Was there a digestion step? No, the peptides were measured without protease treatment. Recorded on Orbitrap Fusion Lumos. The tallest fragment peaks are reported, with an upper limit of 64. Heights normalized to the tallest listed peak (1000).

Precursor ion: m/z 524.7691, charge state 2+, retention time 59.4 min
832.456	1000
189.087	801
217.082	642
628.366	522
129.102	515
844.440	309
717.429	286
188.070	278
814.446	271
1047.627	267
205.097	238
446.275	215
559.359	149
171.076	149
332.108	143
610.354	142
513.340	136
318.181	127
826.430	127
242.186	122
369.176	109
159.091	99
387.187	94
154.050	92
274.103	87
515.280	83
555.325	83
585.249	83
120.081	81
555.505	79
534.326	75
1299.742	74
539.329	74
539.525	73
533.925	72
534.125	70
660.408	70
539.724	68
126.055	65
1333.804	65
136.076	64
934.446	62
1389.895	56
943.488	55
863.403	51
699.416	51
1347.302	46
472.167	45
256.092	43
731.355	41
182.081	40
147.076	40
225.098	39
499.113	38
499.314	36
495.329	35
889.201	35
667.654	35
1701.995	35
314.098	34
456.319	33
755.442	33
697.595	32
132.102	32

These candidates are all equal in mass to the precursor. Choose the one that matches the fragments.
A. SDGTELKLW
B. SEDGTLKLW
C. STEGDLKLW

B.

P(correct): 0.99
Annotation: 832.456 (y(7)) | 189.087 (a(2)) | 217.082 (b(2)) | 844.440 (b(8)) | 717.429 (y(6)) | 814.446 (y(7)-H2O) | 205.097 (y(1)) | 446.275 (y(3)) | 559.359 (y(4)) | 332.108 (b(3)) | 318.181 (y(2)) | 826.430 (b(8)-H2O) | 242.186 (internal LK) | 159.091 (imm(W)) | 387.187 (internal DGTL) | 274.103 (internal DGT) | 585.249 (b(6)-H2O) | 660.408 (y(5)) | 943.488 (y(8)-H2O) | 699.416 (y(6)-H2O) | 472.167 (b(5)-H2O) | 256.092 (internal DGT-H2O) | 731.355 (b(7)) | 314.098 (b(3)-H2O) | 456.319 (internal TLKL)